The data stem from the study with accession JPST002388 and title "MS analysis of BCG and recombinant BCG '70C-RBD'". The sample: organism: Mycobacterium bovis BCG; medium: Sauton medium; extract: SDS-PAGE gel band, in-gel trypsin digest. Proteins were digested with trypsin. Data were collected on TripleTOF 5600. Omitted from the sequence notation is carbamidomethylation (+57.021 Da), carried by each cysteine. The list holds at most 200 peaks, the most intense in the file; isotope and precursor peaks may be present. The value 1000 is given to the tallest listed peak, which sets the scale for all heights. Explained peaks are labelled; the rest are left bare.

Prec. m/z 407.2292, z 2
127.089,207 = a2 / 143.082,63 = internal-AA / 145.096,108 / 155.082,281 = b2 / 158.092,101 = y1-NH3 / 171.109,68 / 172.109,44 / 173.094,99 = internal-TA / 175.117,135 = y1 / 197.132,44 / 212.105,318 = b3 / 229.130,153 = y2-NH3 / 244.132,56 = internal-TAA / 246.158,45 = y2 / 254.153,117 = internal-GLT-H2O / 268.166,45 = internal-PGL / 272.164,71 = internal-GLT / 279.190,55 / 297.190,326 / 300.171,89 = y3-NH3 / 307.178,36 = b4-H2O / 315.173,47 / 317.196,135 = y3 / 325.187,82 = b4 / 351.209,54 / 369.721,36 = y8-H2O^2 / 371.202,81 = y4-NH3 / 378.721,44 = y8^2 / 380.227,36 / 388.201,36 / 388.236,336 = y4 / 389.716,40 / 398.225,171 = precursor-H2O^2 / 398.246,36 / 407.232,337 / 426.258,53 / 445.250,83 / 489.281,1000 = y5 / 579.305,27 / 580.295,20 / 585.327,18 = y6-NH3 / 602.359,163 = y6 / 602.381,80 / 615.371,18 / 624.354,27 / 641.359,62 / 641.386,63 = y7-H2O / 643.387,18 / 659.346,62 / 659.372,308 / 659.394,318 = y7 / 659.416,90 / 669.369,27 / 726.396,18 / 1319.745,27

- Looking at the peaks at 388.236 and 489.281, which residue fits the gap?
  Delta = 101.045; match: threonine (T) (residue mass 101.048).

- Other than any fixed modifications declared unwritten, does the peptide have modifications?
  No, nothing to report.

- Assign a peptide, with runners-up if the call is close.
  GPGLTAAAR - highly likely

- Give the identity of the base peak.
  That peak, m/z 489.281, is y5: the last 5 residues (TAAAR), charge 1+.

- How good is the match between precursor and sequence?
  We calculate m/z 407.2325, so the error is -8.1 ppm.